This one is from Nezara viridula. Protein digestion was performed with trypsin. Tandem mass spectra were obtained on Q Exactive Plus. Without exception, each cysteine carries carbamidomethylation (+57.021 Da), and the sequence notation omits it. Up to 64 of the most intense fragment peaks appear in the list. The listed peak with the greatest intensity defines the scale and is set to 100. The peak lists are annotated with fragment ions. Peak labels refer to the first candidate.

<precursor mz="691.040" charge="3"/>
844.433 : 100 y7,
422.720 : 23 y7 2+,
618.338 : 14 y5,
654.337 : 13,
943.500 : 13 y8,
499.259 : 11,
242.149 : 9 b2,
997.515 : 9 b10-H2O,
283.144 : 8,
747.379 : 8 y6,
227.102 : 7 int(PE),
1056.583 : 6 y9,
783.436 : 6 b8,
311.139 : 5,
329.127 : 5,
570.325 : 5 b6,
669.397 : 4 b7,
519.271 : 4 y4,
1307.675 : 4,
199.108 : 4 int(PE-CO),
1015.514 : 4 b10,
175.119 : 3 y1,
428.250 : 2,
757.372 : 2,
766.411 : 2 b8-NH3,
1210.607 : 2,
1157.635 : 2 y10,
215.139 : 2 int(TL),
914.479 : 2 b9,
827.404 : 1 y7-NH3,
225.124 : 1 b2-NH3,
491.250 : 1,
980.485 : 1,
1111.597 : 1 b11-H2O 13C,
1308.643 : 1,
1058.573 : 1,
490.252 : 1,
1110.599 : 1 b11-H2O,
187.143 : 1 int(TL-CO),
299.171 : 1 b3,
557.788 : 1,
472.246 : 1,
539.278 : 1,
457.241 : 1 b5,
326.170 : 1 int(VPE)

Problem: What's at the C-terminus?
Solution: R (arginine).

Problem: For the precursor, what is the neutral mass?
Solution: Computed: 2070.098 Da. Method: (m/z − 1.00728) × 3.

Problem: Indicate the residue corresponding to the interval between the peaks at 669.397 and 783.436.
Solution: Between the peaks lies a gap of 114.039, matching asparagine (N), for which the residue mass is 114.043.

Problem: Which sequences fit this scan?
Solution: LQGASLVNMTLVPEVCLAR (confidence 99%)

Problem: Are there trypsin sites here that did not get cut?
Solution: It has none.